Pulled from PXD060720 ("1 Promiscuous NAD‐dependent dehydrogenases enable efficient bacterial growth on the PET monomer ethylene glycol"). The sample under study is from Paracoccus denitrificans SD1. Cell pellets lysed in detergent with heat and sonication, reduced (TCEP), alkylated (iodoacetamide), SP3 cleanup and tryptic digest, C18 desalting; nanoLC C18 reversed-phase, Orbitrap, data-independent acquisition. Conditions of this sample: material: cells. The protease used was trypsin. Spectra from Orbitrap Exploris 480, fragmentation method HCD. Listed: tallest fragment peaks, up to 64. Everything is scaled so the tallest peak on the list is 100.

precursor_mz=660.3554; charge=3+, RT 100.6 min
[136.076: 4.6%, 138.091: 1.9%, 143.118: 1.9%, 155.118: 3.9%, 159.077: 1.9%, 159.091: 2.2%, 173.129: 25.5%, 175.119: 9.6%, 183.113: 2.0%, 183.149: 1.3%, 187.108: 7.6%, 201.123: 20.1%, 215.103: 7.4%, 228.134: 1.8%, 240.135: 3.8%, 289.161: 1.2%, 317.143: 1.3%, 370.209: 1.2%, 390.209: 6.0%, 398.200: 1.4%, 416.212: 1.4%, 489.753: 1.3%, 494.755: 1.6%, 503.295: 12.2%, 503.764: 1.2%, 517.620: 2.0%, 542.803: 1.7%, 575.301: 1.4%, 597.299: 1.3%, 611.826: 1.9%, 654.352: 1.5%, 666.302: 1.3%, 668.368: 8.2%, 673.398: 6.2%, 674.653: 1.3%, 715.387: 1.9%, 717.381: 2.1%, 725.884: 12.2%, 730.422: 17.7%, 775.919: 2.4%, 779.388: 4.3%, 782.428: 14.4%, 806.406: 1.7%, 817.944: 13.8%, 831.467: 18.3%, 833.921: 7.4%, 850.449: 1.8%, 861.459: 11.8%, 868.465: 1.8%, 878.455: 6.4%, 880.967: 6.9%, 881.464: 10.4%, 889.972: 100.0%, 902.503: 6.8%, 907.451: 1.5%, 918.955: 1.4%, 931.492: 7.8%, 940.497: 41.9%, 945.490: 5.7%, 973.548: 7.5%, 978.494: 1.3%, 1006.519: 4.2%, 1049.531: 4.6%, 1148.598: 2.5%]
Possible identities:
- VTGSALDLVQAATGGLLTNR with a sodium ion in place of a proton (+21.982 Da) (unlocalised), probability 90%
Taxon: Paracoccus denitrificans
Observed mass: 1978.044 Da
Interpreted peaks: 159.077 internal-TG, 173.129 a2, 175.119 y1, 183.113 b2-H2O, 201.123 b2, 228.134 internal-VQ, 240.135 b3-H2O, 289.161 y2, 317.143 internal-TGSA, 370.209 internal-VQAA, 390.209 y3, 398.200 b5-H2O, 416.212 b5, 503.295 y4, 654.352 precursor-H2O³⁺, 666.302 b7, 673.398 y6, 717.381 y14-NH3²⁺, 725.884 y14²⁺, 730.422 y7, 779.388 b8, 782.428 y15²⁺, 817.944 y16²⁺, 831.467 y8, 861.459 y17²⁺, 878.455 b9, 880.967 y18-H2O²⁺, 881.464 y18-NH3²⁺, 889.972 y18²⁺, 902.503 y9, 931.492 y19-H2O²⁺, 940.497 y19²⁺, 973.548 y10, 1006.519 b10, 1148.598 b12